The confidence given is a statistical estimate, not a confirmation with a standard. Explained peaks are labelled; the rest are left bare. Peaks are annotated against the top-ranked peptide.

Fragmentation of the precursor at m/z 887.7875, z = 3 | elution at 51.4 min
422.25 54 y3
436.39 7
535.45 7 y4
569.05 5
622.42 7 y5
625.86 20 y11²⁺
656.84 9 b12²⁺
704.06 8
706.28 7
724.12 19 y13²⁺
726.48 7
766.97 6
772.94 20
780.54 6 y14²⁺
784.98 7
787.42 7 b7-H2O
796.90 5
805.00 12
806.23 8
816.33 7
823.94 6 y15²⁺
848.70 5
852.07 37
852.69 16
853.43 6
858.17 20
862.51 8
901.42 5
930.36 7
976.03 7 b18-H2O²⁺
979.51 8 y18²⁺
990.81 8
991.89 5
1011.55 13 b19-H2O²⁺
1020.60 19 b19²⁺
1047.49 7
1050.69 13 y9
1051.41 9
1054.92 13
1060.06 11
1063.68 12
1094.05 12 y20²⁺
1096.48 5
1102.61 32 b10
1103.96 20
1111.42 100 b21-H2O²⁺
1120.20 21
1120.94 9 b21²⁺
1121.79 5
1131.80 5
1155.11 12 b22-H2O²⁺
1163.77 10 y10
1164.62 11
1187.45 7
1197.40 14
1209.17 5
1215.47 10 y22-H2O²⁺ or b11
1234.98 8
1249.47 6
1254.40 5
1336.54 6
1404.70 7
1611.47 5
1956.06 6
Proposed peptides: {"DVLM[Oxidation]TQTPLSLPVSLGD[Carbamidomethyl]QASISC[Carbamidomethyl]R": 0.70}
Neutral mass: 2660.341 Da

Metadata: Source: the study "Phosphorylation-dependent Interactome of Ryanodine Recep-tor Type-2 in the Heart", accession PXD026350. Organism of origin: Mus musculus. Protease: trypsin. Fragmentation: CID; instrument: LTQ Orbitrap Discovery. Expect fragment mass errors of up to 0.5 m/z.